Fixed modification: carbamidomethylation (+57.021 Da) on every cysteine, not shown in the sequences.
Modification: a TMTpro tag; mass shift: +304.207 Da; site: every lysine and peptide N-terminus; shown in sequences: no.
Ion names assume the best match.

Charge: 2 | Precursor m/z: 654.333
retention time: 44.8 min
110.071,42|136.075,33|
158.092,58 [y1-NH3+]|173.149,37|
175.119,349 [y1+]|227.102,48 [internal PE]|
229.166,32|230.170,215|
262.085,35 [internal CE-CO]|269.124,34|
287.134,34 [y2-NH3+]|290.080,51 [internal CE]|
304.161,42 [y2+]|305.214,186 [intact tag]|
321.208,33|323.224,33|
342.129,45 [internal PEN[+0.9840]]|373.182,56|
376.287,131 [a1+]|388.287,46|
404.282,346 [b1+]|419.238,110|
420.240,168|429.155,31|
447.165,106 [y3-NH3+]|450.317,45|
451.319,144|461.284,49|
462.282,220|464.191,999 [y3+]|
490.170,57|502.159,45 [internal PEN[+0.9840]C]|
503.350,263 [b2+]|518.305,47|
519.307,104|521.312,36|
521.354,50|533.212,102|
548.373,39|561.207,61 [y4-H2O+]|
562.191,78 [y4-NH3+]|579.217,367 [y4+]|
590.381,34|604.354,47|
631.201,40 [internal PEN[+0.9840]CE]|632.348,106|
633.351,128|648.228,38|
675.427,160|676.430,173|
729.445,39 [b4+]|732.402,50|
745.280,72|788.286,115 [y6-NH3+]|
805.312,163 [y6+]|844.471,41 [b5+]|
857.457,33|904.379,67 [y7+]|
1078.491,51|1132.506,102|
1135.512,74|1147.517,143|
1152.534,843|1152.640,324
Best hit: VVPEN[+0.9840]CER
Posterior probability: 0.99
PTMs: deamidation on N5
Molecular formula: C48[13C]7H91N13[15N]2O19S
Bond coverage: 6 of 7
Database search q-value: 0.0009
Neutral mass: 1306.651 Da

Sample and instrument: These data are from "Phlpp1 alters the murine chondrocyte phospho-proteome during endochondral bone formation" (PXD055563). Sampled organism(s): Mus musculus. Sample conditions: material: chondrocytes; extract: total protein (unenriched); fraction: 02. The protease here was trypsin. Mass spectrometer: Orbitrap Fusion Lumos.